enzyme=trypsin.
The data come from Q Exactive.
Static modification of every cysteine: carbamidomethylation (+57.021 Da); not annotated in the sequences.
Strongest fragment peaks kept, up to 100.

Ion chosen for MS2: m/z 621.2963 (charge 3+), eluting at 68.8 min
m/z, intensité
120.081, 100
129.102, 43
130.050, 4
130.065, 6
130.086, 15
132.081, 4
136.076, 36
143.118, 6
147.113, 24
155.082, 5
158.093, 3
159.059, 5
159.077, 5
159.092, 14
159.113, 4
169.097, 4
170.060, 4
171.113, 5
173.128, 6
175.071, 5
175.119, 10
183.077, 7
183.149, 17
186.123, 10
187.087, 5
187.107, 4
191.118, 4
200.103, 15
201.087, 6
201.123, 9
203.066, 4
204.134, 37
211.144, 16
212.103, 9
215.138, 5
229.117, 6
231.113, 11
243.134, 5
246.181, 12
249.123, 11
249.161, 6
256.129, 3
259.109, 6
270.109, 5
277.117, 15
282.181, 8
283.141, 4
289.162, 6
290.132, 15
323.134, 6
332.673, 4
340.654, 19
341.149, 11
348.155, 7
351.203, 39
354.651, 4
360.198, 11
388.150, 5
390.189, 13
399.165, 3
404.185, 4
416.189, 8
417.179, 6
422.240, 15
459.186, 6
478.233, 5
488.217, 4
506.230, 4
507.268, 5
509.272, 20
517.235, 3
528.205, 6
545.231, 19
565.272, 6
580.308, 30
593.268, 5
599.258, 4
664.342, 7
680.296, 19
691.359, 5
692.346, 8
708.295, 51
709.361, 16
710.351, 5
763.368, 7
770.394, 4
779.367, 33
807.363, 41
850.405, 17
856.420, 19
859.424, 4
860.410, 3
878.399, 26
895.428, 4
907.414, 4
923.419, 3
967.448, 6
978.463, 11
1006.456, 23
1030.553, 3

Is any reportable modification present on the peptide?
Modifications to report: none.

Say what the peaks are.
147.113: y1
204.134: y2
351.203: y3
422.240: y4
509.272: y5
580.308: y6
856.420: y8
203.066: b2
416.189: b4
545.231: b5
708.295: b6
354.651: b6++
807.363: b7
404.185: b7++
878.399: b8
1006.456: b9
129.102: y1-H2O
130.086: y1-NH3
186.123: y2-H2O
187.107: y2-NH3
967.448: y9-NH3
399.165: b4-NH3
528.205: b5-NH3
175.071: a2
517.235: a5
680.296: a6
779.367: a7
850.405: a8
978.463: a9
143.118: internal-VA-CO
159.077: internal-AS
171.113: internal-VA
183.077: internal-EA-H2O
200.103: internal-AQ
201.087: internal-EA
249.123: internal-FE-CO
259.109: internal-FE-H2O
277.117: internal-FE
348.155: internal-FEA
120.081: Imm-F
136.076: Imm-Y

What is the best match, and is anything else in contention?
DSGREYVAQFEASAFGK [high]

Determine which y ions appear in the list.
y1, y2, y3, y4, y5, y6 and y8.